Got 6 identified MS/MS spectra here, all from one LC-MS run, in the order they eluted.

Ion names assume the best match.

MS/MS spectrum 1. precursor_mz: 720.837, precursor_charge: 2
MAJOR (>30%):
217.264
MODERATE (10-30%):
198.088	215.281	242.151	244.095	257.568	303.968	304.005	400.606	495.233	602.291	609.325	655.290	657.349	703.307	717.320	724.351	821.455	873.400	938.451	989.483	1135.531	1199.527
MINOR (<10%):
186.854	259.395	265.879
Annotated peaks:
  609.325 y5
  724.351 y6 +D
  938.451 y8 +DV
  1199.527 y10 +NM(ox)
  242.151 b2 +LQ
  717.320 b6
  1135.531 y10-CH4SO
  655.290 y11-H2O^2+
Potential peptides: {"LQNM(ox)DVDFDSIK": 0.90}
Mods: oxidation on M4
Calculated monoisotopic mass: 1439.6602 Da
Residues whose order the peaks leave open: L1-Q2, N3-M4, D5-V6, F8-K12

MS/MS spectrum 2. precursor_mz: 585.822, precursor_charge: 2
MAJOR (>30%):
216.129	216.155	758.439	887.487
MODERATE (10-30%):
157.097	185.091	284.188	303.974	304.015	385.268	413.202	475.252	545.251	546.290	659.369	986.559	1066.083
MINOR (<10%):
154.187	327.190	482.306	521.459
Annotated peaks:
  475.252 y5
  546.290 y6 +A
  659.369 y7 +L
  758.439 y8 +V
  887.487 y9 +E
  986.559 y10 +V
  185.091 b2 +SP
  413.202 b4 +VE
  157.097 a2
Potential peptides: {"SPVEVLAGVDGK": 0.99}
Mods: none
Calculated monoisotopic mass: 1169.6292 Da
Residues whose order the peaks leave open: S1-P2, G8-K12

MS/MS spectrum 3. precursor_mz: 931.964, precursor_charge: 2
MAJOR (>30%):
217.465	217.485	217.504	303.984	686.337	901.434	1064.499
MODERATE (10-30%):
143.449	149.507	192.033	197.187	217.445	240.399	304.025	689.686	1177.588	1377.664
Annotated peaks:
  901.434 y7
  1064.499 y8 +Y
  1177.588 y9 +L
  1377.664 y11 +EA
  686.337 b7
Potential peptides: {"VLGSEEALYPVHYEEK": 0.90}
Mods: none
Calculated monoisotopic mass: 1861.9098 Da
Residues whose order the peaks leave open: V1-E5, E6-A7, P10-K16

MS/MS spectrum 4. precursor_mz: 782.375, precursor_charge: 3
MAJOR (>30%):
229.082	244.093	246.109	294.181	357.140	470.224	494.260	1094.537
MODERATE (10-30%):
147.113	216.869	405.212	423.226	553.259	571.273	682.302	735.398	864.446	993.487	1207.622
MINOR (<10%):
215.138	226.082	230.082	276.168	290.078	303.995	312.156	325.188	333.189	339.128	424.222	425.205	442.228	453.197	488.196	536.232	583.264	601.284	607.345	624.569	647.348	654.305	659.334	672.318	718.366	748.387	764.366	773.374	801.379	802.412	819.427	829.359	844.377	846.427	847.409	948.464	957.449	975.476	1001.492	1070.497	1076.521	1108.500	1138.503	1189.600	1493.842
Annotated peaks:
  276.168 y2 +TR
  333.189 y3 +G
  647.348 y6 +NSI
  748.387 y7 +T
  819.427 y8 +A
  948.464 y9 +E
  1108.500 y10 +C(cam)
  975.476 b10
  802.412 y8-NH3
  957.449 b10-H2O
Potential peptides: {"GPVTYELGGTYVC(cam)EATNSIGTR": 0.90}
Mods: carbamidomethylation on C13
Calculated monoisotopic mass: 2344.1005 Da
Residues whose order the peaks leave open: G1-T10, Y11-V12, N17-I19, T21-R22

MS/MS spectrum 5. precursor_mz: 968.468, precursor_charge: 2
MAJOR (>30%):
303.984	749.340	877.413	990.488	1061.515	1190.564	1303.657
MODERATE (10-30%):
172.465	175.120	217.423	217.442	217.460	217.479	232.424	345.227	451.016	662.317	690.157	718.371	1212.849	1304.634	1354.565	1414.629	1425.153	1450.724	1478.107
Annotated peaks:
  175.120 y1 +R
  345.227 y3 +GL
  662.317 y6 +SDD
  749.340 y7 +S
  877.413 y8 +Q
  990.488 y9 +I
  1061.515 y10 +A
  1190.564 y11 +E
  1303.657 y12 +I
  1450.724 y13 +F
Potential peptides: {"VAEGEFIEAIQSSDDGLR": 0.99}
Mods: none
Calculated monoisotopic mass: 1934.9222 Da
Residues whose order the peaks leave open: V1-E5, S13-D15, G16-L17

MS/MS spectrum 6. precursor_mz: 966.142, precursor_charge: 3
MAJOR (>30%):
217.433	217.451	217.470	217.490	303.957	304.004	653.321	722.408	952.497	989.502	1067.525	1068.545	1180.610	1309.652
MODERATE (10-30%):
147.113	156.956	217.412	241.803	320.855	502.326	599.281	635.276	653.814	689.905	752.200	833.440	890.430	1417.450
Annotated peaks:
  147.113 y1 +K
  502.326 y4 +LLE
  722.408 y6 +GY
  952.497 y8 +TE
  1067.525 y9 +D
  1180.610 y10 +I
  1309.652 y11 +E
  890.430 b8
  989.502 b9 +V
  833.440 y7-H2O
Potential peptides: {"LLQTSM(ox)EAVAGQENVEIDTEGYLLEK": 0.90}
Mods: oxidation on M6
Calculated monoisotopic mass: 2895.4059 Da
Residues whose order the peaks leave open: L1-A8, A10-V15, T19-E20, G21-Y22, L23-E25

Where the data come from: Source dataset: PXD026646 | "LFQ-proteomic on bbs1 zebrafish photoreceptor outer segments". Origin (species): Danio rerio. Sample details: material: photoreceptor outer segments (retina); genotype: wild type sibling; time: adult, 5 months; extract: sucrose gradient enriched outer segments. Enzymatic digestion was performed using trypsin. The mass spectrometer used was Q Exactive HF, with HCD as the fragmentation method.